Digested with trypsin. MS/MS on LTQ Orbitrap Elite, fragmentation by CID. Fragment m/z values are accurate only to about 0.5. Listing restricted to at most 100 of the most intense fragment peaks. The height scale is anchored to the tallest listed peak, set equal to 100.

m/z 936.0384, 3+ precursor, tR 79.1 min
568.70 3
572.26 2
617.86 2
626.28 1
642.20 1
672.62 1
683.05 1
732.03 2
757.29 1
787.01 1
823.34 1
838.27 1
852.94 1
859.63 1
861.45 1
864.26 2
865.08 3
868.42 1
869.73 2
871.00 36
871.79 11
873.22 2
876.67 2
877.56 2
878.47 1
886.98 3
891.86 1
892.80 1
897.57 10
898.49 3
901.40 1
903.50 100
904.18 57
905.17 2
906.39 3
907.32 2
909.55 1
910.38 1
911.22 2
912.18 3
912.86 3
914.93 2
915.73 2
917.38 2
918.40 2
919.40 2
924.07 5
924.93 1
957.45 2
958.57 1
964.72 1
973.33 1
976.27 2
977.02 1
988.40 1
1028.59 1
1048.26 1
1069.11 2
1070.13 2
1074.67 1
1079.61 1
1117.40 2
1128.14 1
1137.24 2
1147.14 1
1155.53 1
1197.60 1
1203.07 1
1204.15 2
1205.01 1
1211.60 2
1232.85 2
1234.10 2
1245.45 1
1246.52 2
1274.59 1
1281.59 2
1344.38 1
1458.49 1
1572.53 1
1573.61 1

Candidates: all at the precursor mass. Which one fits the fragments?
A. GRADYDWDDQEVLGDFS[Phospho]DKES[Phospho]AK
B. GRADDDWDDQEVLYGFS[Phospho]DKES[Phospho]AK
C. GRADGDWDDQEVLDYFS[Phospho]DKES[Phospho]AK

Answer: C

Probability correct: 0.95
Peak annotations:
m/z 903.50: precursor-H3PO4+++
m/z 924.07: y7
m/z 865.08: y21+++
m/z 568.70: y9-H3PO4++
m/z 906.39: y7-H2O
m/z 918.40: y15-H3PO4++
m/z 873.22: b8
m/z 907.32: y7-H2O iso1
m/z 924.93: y7 iso1